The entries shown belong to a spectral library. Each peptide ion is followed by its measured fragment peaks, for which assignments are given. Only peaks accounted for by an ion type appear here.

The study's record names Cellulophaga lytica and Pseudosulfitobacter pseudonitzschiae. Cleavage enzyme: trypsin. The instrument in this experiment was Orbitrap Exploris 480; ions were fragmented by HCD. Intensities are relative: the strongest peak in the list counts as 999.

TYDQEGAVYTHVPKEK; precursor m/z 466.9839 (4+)
[129.102,999] = y1-H2O
[237.123,984] = a2
[550.809,742] = y9^2
[614.839,642] = y11^2
[102.055,602] = imm. E
[136.075,535] = imm. Y
[265.120,372] = b2
[369.219,367] = y6^2
[586.320,320] = y10^2
[508.201,316] = b4
[419.743,313] = y7^2
[838.471,273] = y7
[147.113,229] = y1
[110.071,223] = imm. H
[737.430,214] = y6
[101.071,197] = imm. Q
[380.145,193] = b3
[1001.548,160] = y8
[492.768,134] = y8-NH3^2
[694.268,131] = b6
[130.087,113] = y1-NH3
[276.157,107] = y2
[670.348,101] = y12-H2O^2
[492.271,92] = y8-H2O^2
[679.360,88] = y12^2
[765.317,86] = b7
Conf.: near certain, 99%